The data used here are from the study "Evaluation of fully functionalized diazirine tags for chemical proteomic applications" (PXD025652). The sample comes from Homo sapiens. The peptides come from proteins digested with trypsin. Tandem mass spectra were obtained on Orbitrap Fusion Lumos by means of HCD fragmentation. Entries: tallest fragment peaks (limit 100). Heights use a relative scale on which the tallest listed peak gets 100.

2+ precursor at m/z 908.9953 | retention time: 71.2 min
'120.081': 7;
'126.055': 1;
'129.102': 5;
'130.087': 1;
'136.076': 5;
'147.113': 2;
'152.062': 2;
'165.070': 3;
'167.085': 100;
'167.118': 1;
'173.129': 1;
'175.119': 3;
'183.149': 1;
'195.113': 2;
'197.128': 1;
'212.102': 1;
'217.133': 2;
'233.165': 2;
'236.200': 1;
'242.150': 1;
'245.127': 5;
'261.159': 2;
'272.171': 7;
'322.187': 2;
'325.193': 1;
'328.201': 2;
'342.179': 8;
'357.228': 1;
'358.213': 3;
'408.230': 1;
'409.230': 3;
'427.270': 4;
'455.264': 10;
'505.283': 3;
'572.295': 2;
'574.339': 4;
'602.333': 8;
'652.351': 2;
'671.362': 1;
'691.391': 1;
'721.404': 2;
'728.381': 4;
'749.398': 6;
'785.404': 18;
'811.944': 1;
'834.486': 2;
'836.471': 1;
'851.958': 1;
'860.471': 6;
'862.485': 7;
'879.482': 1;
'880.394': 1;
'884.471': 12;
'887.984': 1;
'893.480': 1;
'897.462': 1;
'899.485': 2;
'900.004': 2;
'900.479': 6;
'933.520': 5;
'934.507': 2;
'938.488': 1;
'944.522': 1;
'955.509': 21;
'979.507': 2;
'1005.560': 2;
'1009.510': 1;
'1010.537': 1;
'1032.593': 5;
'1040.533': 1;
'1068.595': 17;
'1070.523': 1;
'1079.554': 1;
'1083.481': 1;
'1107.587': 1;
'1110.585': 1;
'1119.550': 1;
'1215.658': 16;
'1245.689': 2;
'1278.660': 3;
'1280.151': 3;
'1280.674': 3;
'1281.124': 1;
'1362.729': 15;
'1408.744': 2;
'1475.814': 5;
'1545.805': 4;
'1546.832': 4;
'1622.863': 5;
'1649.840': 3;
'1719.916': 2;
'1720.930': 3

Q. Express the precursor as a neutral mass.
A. Subtract 1.00728 from the m/z and multiply the result by 2: 1815.976 Da.

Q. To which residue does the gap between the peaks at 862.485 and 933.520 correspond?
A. The residue mass of alanine (A) is 71.037, which matches the gap of 71.035.

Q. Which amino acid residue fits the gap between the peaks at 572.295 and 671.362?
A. Observed 99.067, residue mass 99.068, matched to valine (V).

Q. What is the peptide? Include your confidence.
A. PPFLFFLAVGGVYHPR - near certain

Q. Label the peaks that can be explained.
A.
ion	m/z
immonium F	120.081
immonium Y	136.076
a2	167.118
y1	175.119
b2	195.113
PF-CO internal	217.133
FL-CO internal	233.165
PF internal	245.127
FL internal	261.159
y2	272.171
b3	342.179
PFL internal	358.213
FLF internal	408.230
y3	409.230
a4	427.270
b4	455.264
PFLF internal	505.283
y4	572.295
a5	574.339
b5	602.333
PFLFF internal	652.351
y5	671.362
a6	721.404
y6	728.381
b6	749.398
y7	785.404
y14 2+	811.944
a7	834.486
y15-NH3 2+	851.958
y15 2+	860.471
b7	862.485
y8	884.471
parent-NH3 2+	900.479
b8	933.520
y9-NH3	938.488
y9	955.509
b9	1032.593
y10	1068.595
y11	1215.658
b12	1245.689
y12	1362.729
y13	1475.814
b14	1545.805
y14	1622.863
y15	1719.916
y15 M+1	1720.930

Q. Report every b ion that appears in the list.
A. b2, b3, b4, b5, b6, b7, b8, b9, b12 and b14.

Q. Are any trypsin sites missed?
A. None.

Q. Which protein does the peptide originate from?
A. Glutathione S-transferase 3, mitochondrial (MGST3, O14880), residues 69 to 84.

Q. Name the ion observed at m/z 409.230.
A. The ion y3 accounts for m/z 409.230: the last 3 residues (HPR), charge 1+.